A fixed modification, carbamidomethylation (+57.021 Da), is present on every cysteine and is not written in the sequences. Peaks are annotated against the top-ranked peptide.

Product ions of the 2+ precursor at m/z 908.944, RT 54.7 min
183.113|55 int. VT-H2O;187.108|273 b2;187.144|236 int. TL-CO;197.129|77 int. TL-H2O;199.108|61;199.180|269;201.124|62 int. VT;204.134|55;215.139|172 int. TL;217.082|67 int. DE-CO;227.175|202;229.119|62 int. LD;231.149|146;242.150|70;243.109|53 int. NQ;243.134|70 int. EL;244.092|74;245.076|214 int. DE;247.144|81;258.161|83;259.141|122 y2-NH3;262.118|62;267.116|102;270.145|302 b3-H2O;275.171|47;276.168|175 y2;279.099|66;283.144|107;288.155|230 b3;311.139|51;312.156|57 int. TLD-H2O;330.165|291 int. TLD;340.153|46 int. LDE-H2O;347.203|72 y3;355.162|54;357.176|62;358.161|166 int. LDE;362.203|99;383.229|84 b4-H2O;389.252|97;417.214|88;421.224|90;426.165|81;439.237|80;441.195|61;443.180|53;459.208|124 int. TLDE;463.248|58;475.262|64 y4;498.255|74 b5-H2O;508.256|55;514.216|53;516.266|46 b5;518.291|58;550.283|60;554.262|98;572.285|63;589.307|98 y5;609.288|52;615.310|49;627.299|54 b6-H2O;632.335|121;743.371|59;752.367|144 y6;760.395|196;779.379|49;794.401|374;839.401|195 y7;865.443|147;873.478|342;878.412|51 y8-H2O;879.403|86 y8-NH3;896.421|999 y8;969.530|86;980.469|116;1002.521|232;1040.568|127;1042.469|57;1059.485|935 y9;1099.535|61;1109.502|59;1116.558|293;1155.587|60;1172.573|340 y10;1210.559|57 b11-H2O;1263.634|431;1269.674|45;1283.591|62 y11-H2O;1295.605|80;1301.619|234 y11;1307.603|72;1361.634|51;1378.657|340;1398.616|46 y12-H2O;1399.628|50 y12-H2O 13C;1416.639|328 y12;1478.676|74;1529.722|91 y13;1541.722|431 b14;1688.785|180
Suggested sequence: SVTLDELYGSYNQATR
How sure: near certain
Explained intensity: 53%; Backbone bonds with an ion: 13 of 15; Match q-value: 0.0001; Taxon: Leishmania mexicana; Residues the ladder does not order: S1-V2, T15-R16

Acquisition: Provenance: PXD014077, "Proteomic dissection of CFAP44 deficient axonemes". The sample originates from Leishmania mexicana MHOM/GT/2001/U1103. The sample: strain: MHOM/GT/2001/U1103 Cas9 T7; material: flagellar skeletons (axonemes) of promastigotes; genotype: parental (Cas9 T7); extract: detergent- and salt-insoluble flagellar skeleton fraction. Proteolysis: trypsin. Fragmentation was carried out by HCD, with Q Exactive as the instrument.